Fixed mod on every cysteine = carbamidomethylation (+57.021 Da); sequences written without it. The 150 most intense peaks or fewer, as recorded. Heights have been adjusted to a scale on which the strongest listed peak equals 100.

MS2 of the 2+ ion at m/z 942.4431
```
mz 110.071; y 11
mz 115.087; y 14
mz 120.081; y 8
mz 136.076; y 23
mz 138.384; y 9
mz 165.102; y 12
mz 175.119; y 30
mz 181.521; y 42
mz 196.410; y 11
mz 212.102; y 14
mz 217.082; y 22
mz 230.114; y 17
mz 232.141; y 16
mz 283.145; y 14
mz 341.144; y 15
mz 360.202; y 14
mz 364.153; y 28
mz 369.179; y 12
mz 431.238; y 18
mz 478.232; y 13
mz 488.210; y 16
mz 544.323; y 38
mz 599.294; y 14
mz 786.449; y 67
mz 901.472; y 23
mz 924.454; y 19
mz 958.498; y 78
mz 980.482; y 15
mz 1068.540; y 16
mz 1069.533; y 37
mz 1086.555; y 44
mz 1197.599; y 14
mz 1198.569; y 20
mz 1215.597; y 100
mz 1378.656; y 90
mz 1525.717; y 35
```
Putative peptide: AASEFYEQGDLELAQGR
Probability: 99%
PTMs: none
Calculated monoisotopic mass: 1882.8697 Da
Bonds covered: 13 of 16
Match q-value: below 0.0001
Neutral mass: 1882.872 Da
Residues the ladder does not order: A1-S3, L11-E12
Labelled peaks:
mz,ion
175.119,y1
232.141,y2
360.202,y3
431.238,y4
544.323,y5
786.449,y7
901.472,y8
958.498,y9
1086.555,y10
1215.597,y11
1378.656,y12
1525.717,y13
230.114,b3
1068.540,y10-H2O
1069.533,y10-NH3
1197.599,y11-H2O
1198.569,y11-NH3
599.294,y11-H2O(2+)
212.102,b3-H2O
341.144,b4-H2O
488.210,b5-H2O
115.087,a2
217.082,SE internal
364.153,SEF internal
120.081,imm. F
136.076,imm. Y

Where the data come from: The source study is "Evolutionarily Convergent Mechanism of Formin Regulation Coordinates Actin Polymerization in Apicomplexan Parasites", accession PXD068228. Organism of origin: Toxoplasma gondii ME49. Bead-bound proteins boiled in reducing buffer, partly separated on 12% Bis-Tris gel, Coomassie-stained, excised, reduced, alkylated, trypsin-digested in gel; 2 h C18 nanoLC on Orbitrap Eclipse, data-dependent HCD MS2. The sample was digested using trypsin. Acquisition instrument: Orbitrap Eclipse.